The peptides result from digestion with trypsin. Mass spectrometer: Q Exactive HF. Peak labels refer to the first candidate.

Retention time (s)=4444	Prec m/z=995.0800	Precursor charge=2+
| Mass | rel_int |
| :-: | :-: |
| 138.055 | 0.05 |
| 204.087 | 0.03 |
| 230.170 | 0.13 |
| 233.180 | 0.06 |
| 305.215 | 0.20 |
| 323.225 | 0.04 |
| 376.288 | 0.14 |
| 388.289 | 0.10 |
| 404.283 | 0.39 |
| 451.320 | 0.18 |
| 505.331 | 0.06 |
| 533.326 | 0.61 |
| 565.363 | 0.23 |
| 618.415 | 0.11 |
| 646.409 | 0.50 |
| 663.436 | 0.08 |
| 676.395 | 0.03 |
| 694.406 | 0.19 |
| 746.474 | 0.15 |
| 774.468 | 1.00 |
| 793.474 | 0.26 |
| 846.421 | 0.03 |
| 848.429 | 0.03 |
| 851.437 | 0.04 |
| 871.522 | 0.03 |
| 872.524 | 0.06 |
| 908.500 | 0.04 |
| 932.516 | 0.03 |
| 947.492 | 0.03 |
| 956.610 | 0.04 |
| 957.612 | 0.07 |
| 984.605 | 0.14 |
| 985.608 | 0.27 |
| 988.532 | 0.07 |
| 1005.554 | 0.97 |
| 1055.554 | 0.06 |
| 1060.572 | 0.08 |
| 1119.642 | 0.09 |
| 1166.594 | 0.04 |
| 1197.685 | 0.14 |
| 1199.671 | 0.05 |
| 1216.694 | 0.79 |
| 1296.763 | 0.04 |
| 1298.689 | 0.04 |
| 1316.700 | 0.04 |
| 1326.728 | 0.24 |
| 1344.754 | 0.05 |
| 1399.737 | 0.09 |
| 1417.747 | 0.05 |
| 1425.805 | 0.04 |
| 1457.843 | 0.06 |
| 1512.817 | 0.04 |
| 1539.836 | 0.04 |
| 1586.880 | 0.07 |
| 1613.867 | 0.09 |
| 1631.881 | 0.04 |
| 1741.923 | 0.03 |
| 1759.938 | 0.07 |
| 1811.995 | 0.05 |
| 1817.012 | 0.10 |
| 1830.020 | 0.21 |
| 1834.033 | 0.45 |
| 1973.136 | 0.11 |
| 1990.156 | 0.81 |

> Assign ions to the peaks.
  451.320 y1+ +K[TMTpro]
  565.363 y2+ +N
  694.406 y3+ +E
  793.474 y4+ +V
  908.500 y5+ +D
  1005.554 y6+ +P
  404.283 b1+ +[TMTpro]-V
  533.326 b2+ +E
  646.409 b3+ +I
  774.468 b4+ +Q
  871.522 b5+ +P
  984.605 b6+ +L
  676.395 y3-H2O+
  988.532 y6-NH3+
  1197.685 y8-H2O+
  1326.728 y9-NH3+
  376.288 a1+
  505.331 a2+
  618.415 a3+
  746.474 a4+
  956.610 a6+
  305.215 cleaved tag

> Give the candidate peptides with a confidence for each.
[TMTpro]-VEIQPLPDVENK[TMTpro] (confidence 0.99)

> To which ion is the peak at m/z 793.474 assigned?
The peak at m/z 793.474 is the ion y4+, which here means the last 4 residues (VENK), charge 1+.

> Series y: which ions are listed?
y1, y2, y3, y4, y5 and y6.

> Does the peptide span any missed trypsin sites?
Zero.

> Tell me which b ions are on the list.
b1, b2, b3, b4, b5 and b6.